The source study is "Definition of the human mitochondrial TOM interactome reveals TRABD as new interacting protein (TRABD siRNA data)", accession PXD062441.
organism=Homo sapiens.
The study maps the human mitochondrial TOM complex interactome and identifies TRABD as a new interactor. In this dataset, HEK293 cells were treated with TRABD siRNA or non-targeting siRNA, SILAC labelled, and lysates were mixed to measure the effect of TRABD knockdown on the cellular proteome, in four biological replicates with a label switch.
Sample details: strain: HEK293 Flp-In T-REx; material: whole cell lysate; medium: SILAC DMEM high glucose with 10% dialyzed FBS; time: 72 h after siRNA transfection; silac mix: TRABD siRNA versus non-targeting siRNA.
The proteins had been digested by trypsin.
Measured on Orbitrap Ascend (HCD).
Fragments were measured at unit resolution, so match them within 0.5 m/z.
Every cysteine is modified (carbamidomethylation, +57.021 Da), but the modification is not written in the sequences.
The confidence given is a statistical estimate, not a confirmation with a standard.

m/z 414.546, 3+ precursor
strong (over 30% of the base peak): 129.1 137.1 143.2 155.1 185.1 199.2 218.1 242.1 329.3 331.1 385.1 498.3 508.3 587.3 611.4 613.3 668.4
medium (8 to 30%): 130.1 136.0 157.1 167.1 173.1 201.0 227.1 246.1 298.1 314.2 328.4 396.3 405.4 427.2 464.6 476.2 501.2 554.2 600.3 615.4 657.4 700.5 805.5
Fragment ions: [(155.1, "y1"), (242.1, "y2"), (329.3, "y3"), (476.2, "y4"), (613.3, "y5"), (464.6, "y8(2+)"), (508.3, "y9(2+)"), (227.1, "b2"), (314.2, "b3"), (137.1, "y1-H2O"), (298.1, "y5-H2O(2+)"), (427.2, "y7-H2O(2+)"), (199.2, "a2")]
Candidate peptides:
1. LISGEEHFSSK[+8.0142] [0.99]
Elemental formula: C48[13C]6H84N12[15N]2O19; Calculated mass: 1240.6179 Da; Bond coverage: 7 of 10; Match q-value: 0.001; Source protein: DCN1-like protein 5 (DCUN1D5, Q9BTE7); Location: 39-49